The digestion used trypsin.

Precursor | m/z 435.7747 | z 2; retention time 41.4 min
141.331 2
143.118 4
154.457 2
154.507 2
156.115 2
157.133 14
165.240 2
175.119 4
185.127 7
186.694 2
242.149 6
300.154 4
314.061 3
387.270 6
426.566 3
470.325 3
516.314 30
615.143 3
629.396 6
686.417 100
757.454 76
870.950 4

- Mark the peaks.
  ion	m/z
a2	157.133
y1	175.119
b2	185.127
b3	242.149
int(GLE)	300.154
y3	387.270
y4	516.314
y5	629.396
y6	686.417
y7	757.454

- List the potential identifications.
  IAGLEVLR (prob. 99%)

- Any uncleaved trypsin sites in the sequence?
  None present.

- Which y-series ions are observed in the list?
  y1, y3, y4, y5, y6 and y7.